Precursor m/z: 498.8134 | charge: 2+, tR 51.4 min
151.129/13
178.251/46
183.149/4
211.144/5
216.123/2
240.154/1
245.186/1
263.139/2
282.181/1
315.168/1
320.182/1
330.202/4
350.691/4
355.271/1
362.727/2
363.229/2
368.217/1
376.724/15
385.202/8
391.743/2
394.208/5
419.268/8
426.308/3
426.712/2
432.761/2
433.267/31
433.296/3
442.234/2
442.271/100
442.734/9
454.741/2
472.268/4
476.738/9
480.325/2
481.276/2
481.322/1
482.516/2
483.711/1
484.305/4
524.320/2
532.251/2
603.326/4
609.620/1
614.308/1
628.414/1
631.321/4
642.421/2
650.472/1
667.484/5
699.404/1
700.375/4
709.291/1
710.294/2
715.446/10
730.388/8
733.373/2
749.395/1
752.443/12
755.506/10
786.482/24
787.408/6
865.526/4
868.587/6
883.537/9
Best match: IPASNRLLL
ID confidence: 0.98
Modified residues: none | Monoisotopic mass: 995.6128 Da | Precursor error: -0.5 ppm | Intensity explained: 51% | Bond coverage: 7 of 8 | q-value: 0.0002 | Organism: Homo sapiens | Neutral mass: 995.612 Da
Ion assignments: 245.186 y2; 628.414 y5; 715.446 y6; 786.482 y7; 883.537 y8; 442.271 y8++; 211.144 b2; 282.181 b3; 320.182 b6++; 752.443 b7; 376.724 b7++; 865.526 b8; 433.267 b8++; 183.149 a2

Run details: Organism(s): Homo sapiens. Conditions of this sample: strain: JY cell line. The experiment did not involve protease digestion of the sample. Fragmentation method: CID.